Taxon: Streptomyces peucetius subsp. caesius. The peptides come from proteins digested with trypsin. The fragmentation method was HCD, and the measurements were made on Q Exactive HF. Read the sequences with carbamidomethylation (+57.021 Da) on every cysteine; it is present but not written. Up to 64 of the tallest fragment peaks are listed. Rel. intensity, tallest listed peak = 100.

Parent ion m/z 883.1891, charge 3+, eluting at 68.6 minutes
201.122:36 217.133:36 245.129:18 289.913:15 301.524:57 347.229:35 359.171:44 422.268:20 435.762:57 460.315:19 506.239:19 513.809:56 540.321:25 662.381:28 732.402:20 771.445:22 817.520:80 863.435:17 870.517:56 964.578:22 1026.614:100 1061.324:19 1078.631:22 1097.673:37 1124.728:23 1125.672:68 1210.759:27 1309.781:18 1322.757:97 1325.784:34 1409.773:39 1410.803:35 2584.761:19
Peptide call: VYRVPVGVVGVISPFNFPFLLSIK (confidence 0.90)
Mods: none
Formula: C131H203N29O29
Calculated monoisotopic mass: 2646.5302 Da
Explained intensity: 68%
Cleavages seen: 11 of 23
From protein: Aldehyde dehydrogenase family protein (OGH68_20345, A0ABY6I9A5)
Residues: 139-162
Measured neutral mass: 2646.545 Da
Residues whose order the peaks leave open: V1-G7, V9-G10, P14-F15, P18-L20, S22-K24
Peaks accounted for: 347.229 (y3+), 460.315 (y4+), 817.520 (y7+), 964.578 (y8+), 1078.631 (y9+), 1322.757 (y11+), 1409.773 (y12+), 771.445 (b7+), 870.517 (b8+), 435.762 (b8++), 1026.614 (b10+), 513.809 (b10++), 1125.672 (b11+), 1325.784 (b13+), 245.129 (b2-H2O+), 201.122 (b3-H2O++), 359.171 (int(PFN)), 506.239 (int(PFNF))